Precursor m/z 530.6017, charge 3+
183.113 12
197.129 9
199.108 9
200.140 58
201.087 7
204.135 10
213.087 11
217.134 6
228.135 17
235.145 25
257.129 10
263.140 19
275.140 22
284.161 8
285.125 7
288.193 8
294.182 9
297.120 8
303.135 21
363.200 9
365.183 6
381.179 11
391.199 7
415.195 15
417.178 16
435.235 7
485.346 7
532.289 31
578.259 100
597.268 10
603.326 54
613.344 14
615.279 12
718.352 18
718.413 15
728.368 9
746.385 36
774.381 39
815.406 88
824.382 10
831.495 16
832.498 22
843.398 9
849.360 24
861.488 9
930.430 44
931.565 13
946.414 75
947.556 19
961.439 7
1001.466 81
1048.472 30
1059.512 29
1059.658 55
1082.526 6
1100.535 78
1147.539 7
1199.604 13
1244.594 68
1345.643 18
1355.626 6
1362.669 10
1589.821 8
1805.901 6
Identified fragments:
y3 +STR: 363.200
y5 +HI: 613.344
y6 +D: 728.368
y7 +D: 843.398
y8 +S: 930.430
y9 +A: 1001.466
y10 +V: 1100.535
y11 +V: 1199.604
y12 +Y: 1362.669
b2 +NI: 228.135
b3 +Y: 391.199
y10-H2O: 1082.526
y12-NH3: 1345.643
a2: 200.140
Assignment: NIYVVASDDHISTR, almost certain
Modifications: none; Calculated monoisotopic mass: 1588.7845 Da; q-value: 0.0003; From protein: ARF guanine-nucleotide exchange factor 2 (GEA2, P39993); Protein positions: 823-836; Taxon: Saccharomyces cerevisiae; Stretches of unproven order: N1-I2, H10-I11, S12-R14

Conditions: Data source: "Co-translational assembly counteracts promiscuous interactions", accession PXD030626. Origin (species): Saccharomyces cerevisiae. Sample conditions: material: affinity pull-down eluate. The protein sample was treated with trypsin for digestion. The instrument was Orbitrap Fusion Lumos. Multiply charged fragments may be listed at their singly charged m/z, since the data were charge-deconvoluted.